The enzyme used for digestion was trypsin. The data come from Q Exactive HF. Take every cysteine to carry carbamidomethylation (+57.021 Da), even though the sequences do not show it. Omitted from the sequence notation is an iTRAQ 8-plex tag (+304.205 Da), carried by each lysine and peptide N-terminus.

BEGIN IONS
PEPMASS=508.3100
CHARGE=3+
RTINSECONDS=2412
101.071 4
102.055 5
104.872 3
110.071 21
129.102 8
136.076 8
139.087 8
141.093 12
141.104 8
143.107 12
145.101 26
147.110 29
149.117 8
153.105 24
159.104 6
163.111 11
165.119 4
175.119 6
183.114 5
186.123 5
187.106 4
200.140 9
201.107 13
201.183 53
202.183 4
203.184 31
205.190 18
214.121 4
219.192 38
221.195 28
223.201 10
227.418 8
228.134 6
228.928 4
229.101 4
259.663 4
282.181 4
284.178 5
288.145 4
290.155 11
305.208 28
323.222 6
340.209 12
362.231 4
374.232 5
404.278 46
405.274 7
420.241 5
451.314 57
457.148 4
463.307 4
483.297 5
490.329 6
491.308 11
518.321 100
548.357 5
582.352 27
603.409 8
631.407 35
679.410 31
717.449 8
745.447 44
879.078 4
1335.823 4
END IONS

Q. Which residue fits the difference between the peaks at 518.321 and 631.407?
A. They sit 113.086 apart, and that matches leucine or isoleucine (L/I) (residue mass 113.084).

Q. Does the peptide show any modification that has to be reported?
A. The answer is no.

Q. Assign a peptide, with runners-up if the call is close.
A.
1. VNINVPMK: 99%

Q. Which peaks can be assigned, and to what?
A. 305.21 = tag ion, 340.21 = y3++, 404.28 = b1+, 451.31 = y1+, 490.33 = a2+, 518.32 = b2+, 582.35 = y2+, 603.41 = a3+, 631.41 = b3+, 679.41 = y3+, 717.45 = a4+, 745.45 = b4+

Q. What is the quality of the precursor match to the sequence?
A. Theoretical m/z 508.3127; mass error -5.3 ppm.

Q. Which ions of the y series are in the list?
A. y1, y2 and y3.